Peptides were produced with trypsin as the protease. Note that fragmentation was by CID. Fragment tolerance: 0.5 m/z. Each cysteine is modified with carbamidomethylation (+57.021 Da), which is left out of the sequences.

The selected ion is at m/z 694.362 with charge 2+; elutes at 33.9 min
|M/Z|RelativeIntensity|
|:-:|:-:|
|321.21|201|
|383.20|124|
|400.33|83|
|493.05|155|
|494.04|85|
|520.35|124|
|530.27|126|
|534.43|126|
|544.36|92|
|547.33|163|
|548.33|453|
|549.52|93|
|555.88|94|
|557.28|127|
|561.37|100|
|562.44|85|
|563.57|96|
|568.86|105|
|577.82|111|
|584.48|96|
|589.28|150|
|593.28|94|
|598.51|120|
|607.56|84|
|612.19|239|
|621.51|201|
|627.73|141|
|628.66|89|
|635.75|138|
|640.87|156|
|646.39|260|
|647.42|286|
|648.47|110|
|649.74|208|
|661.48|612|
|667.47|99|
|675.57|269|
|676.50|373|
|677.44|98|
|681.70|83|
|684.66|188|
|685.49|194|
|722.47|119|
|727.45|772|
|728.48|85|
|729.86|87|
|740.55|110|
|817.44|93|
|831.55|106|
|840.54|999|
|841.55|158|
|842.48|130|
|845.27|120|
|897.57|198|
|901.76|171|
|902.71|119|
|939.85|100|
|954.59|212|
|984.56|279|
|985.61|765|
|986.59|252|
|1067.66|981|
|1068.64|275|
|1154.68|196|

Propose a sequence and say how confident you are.
AAREEGILGGISSGA
ID confidence: confident, 99%

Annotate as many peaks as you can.
321.21,y4
400.33,a4
548.33,y7
549.52,y7 isotope
557.28,b5
661.48,y8
685.49,prec-H2O(2+)
727.45,b7
728.48,b7 isotope
831.55,y10
840.54,b8
841.55,b8 isotope
897.57,b9
954.59,b10
1067.66,b11
1068.64,b11 isotope
1154.68,b12

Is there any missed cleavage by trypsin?
Yes: after R3 (1 in all).

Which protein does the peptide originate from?
Cysteine synthase (cysK, P37887), residues 256 to 270.

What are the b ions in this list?
b5, b7, b8, b9, b10, b11 and b12.

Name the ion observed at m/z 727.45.
The peak at m/z 727.45 is the ion b7, which here means the first 7 residues (AAREEGI), charge 1+.